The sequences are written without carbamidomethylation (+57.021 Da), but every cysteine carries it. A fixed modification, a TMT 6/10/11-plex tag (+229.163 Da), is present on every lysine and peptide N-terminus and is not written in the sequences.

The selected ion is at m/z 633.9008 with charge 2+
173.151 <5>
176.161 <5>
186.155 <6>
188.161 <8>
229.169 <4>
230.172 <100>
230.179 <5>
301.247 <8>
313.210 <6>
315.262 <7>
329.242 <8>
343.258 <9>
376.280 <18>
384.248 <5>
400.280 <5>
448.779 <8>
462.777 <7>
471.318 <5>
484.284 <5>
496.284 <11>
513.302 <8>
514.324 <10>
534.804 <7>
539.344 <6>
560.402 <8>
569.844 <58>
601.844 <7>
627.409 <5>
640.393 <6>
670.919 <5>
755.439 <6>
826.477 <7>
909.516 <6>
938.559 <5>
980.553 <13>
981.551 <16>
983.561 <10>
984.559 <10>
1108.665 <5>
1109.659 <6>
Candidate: VANLTYK
Confidence in the match: near certain, 99%
Next best: n/a
Error: +9.6 ppm
Intensity explained: 39%
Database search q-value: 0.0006
Organism: Desulfitobacterium hafniense
Precursor neutral mass: 1265.787 Da
Order not shown by the fragments: none
Fragment matches: 230.172: tag ion; 301.247: a1; 329.242: b1; 376.280: y1; 400.280: b2; 514.324: b3; 539.344: y2; 627.409: b4; 640.393: y3; 938.559: y6

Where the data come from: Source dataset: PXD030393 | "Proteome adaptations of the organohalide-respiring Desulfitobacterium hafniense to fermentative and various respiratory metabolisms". The sample was obtained from Desulfitobacterium hafniense DCB-2. The sample: strain: DCB-2; material: cells; extract: OFF-Gel peptide fraction; fraction: 12. Digestion protease: trypsin. Which instrument and fragmentation? Orbitrap Fusion Lumos and HCD.